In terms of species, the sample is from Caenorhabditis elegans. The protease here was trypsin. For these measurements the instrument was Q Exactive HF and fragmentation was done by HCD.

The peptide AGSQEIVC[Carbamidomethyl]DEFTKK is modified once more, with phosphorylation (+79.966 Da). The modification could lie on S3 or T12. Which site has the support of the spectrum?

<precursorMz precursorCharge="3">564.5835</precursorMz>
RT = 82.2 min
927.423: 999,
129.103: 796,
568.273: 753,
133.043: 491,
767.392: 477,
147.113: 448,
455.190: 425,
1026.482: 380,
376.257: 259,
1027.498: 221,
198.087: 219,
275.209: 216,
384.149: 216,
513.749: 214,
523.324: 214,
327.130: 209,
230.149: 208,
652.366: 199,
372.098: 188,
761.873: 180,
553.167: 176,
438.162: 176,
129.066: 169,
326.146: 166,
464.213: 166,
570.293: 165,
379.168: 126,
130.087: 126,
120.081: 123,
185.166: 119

Ion evidence (y3 at 376.257, y6 at 767.392 and y7 at 927.423) fits S3, not T12. S3 is the modified position, so the peptide reads AGS[Phospho]QEIVC[Carbamidomethyl]DEFTKK.

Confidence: almost certain
Annotated peaks: y1 = 147.113; y2 = 275.209; y3 = 376.257; y4 = 523.324; y5 = 652.366; y6 = 767.392; y7 = 927.423; y7++ = 464.213; y8++ = 513.749; y9++ = 570.293; b2 = 129.066; b5 = 553.167; y1-H2O = 129.103; y1-NH3 = 130.087; b3-H3PO4 = 198.087; b4-H3PO4 = 326.146; b5-H3PO4 = 455.190; b6-H3PO4 = 568.273; internal TK = 230.149; F immonium = 120.081; C(cam) immonium = 133.043